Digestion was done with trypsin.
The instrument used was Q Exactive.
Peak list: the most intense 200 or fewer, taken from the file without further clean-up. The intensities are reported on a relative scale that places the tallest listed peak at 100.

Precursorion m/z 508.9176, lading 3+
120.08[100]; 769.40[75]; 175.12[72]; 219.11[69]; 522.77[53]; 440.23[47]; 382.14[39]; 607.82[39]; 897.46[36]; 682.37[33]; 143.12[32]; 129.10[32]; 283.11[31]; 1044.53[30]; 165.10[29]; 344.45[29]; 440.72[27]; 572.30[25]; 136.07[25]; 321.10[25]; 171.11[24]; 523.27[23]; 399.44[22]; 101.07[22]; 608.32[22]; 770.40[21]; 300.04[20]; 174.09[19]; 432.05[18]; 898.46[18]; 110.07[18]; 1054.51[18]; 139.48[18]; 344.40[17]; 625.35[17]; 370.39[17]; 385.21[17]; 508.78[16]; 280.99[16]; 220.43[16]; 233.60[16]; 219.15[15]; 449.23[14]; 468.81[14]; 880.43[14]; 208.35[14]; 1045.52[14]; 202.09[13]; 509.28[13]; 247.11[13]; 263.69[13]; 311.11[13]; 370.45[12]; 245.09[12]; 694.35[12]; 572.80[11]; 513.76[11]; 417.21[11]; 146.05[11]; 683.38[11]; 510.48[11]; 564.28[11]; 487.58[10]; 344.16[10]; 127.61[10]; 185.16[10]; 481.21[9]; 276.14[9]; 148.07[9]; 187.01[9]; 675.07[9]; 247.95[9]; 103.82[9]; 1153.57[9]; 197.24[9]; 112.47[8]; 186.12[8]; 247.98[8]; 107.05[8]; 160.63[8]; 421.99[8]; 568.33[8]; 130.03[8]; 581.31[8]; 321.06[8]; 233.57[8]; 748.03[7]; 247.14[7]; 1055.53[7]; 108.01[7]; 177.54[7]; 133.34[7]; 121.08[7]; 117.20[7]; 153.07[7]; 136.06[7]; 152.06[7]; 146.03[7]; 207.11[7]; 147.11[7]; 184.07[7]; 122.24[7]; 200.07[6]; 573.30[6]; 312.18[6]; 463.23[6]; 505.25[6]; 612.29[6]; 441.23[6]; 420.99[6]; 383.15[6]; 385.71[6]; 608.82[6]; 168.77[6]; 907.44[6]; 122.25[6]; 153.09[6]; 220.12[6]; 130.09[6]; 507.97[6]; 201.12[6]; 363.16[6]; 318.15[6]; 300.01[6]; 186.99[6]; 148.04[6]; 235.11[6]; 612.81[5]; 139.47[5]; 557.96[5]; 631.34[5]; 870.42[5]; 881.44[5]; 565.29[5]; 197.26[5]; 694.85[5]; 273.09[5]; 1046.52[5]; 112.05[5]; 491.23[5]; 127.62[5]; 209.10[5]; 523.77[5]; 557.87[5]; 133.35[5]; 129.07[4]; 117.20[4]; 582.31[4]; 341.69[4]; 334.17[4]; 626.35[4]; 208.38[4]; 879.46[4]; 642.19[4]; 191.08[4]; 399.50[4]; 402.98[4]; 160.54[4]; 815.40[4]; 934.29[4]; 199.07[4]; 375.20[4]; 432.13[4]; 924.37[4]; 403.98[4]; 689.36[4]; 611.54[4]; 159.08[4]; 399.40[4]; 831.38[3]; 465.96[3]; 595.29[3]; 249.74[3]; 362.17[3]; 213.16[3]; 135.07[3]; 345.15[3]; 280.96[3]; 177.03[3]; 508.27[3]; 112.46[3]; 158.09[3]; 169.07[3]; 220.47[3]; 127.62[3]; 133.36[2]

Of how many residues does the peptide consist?
Length: 13 residues.

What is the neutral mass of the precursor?
Neutral mass: 1523.731 Da; formula: (m/z − 1.00728) × 3.

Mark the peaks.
[(101.07, "imm Q"), (110.07, "imm H"), (120.08, "imm F"), (121.08, "imm F 13C"), (136.07, "imm Y"), (143.12, "int AV-28"), (158.09, "y1-17"), (171.11, "int AV"), (175.12, "y1"), (186.12, "int GK"), (207.11, "int YA-28"), (219.15, "int VF-28"), (235.11, "int YA"), (247.11, "b2-64"), (247.14, "int VF"), (276.14, "int FQ"), (283.11, "a2"), (311.11, "b2"), (312.18, "y2"), (318.15, "b3-64"), (334.17, "int YAV"), (341.69, "y6^2"), (345.15, "int FQS-18"), (363.16, "int FQS"), (375.20, "int VFQ"), (382.14, "b3"), (383.15, "b3 13C"), (385.21, "y7^2"), (385.71, "y7^2 13C"), (417.21, "b4-64"), (440.23, "y3"), (440.72, "y8-17^2"), (441.23, "y8-17^2 13C"), (449.23, "y8^2"), (481.21, "b4"), (487.58, "parent-64^3"), (513.76, "y9-18^2"), (522.77, "y9^2"), (523.27, "y9^2 13C"), (523.77, "y9^2 13C2"), (564.28, "b5-64"), (568.33, "y4"), (572.30, "y10^2"), (607.82, "y11^2"), (608.32, "y11^2 13C"), (608.82, "y11^2 13C2"), (625.35, "y5"), (682.37, "y6"), (683.38, "y6 13C"), (689.36, "y12^2"), (769.40, "y7"), (770.40, "y7 13C"), (879.46, "y8-18"), (880.43, "y8-17"), (881.44, "y8-17 13C"), (897.46, "y8"), (898.46, "y8 13C"), (1044.53, "y9"), (1045.52, "y9 13C"), (1046.52, "y9 13C2")]

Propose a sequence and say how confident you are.
M[Oxidation]YAVFQSGGKQHR
How sure: near certain

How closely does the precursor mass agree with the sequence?
Referenced to the computed m/z of 508.9174, the error is +0.4 ppm.

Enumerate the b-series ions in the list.
b2, b3 and b4.